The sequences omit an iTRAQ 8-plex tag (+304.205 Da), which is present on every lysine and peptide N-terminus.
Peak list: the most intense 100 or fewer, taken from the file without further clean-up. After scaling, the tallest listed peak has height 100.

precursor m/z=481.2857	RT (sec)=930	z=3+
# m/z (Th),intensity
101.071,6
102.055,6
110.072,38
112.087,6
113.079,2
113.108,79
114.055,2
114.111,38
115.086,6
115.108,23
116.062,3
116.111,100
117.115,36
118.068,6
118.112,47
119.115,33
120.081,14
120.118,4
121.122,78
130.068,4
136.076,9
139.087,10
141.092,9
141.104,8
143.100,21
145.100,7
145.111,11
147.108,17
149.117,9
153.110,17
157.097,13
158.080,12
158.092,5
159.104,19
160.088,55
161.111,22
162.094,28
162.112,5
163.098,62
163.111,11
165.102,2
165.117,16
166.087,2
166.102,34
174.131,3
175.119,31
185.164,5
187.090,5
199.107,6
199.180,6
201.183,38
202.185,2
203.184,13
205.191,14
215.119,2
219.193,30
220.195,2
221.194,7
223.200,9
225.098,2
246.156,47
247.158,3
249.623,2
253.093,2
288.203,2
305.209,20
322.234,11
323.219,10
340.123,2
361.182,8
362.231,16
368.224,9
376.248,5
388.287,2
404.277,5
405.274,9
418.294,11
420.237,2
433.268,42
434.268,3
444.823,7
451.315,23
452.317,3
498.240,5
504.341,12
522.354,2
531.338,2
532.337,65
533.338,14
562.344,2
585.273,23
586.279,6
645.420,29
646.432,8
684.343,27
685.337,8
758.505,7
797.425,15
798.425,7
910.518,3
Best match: GAVIIVSHDAR (secure)
Mods: only the fixed ones
Precursor error: -0.2 ppm
Intensity explained: 54%
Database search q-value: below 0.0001
Precursor neutral mass: 1440.835 Da
Peak annotations: 110.072 immonium H, 112.087 immonium R-NH3, 113.108 reporter ion, 114.111 reporter ion, 115.108 reporter ion, 116.111 reporter ion, 117.115 reporter ion, 118.112 reporter ion, 119.115 reporter ion, 120.118 reporter ion, 121.122 reporter ion, 158.092 y1-NH3, 175.119 y1, 246.156 y2, 247.158 y2 M+1, 249.623 y4²⁺, 340.123 int SHD, 361.182 y3, 362.231 b1, 405.274 a2, 433.268 b2, 434.268 b2 M+1, 498.240 y4, 504.341 a3, 532.337 b3, 533.338 b3 M+1, 585.273 y5, 586.279 y5 M+1, 645.420 b4, 684.343 y6, 758.505 b5, 797.425 y7, 798.425 y7 M+1, 910.518 y8

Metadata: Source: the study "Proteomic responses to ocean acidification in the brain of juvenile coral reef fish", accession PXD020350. In terms of species, the sample is from Acanthochromis polyacanthus. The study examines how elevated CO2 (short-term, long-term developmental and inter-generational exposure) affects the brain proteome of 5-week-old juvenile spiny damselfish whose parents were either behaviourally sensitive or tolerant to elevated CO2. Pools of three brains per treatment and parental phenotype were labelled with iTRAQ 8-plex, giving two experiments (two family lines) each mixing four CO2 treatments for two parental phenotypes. Recorded for this sample: material: whole brain; time: juvenile, 5 weeks old; extract: protein, tryptic peptides, SCX fractionated; mixed channels: control and elevated CO2 (short-term, long-term, inter-generational) for sensitive and tolerant parental phenotypes. The proteins underwent trypsin digestion. Instrument of acquisition: Q Exactive HF.